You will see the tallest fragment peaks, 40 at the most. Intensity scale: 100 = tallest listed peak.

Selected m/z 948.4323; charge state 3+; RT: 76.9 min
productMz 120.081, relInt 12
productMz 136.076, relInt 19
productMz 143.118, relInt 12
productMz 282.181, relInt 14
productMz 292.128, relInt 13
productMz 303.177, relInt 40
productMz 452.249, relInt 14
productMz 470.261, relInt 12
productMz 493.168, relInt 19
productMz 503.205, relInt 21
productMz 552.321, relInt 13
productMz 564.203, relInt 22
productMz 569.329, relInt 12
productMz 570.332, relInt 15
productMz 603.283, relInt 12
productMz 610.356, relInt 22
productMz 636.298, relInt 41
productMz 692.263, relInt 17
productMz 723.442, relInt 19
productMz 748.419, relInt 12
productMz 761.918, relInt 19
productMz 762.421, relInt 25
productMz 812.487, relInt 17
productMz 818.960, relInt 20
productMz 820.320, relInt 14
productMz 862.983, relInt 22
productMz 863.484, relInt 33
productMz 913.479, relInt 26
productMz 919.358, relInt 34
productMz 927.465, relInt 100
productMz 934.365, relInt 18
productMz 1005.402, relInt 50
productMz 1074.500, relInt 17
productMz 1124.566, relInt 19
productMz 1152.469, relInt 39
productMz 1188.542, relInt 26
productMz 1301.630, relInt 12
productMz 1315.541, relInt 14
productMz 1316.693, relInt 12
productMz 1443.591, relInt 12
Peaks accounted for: y2 +QR (303.177); y5 +NAD (603.283); y8 +PNL (927.465); y9 +M(ox) (1074.500); y10 +N (1188.542); y11 +L (1301.630); b4 (493.168); b5 +A (564.203); b6 +Q (692.263); b7 +Q (820.320); b8 +N (934.365); b9 +A (1005.402); b9++ (503.205); b10 +F (1152.469); b11 +Y (1315.541); b12 +Q (1443.591); internal YQ (292.128); imm F (120.081); imm Y (136.076)
Top candidate: (pyro)-QHDEAQQNAFYQVLNM(ox)PNLNADQR (confidence 99%)
Monoisotopic mass: 2842.2729 Da; Mass error: +0.8 ppm; Backbone bonds with an ion: 15 of 23; Protein's organism: Staphylococcus aureus

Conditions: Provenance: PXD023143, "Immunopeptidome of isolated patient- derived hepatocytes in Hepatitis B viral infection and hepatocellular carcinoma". Species sampled: Homo sapiens. Conditions of this sample: extract: HLA-I bound peptides (immunoprecipitation). Enzyme field: none; sample not digested. The fragmentation method was HCD, and the measurements were made on Orbitrap Fusion Lumos.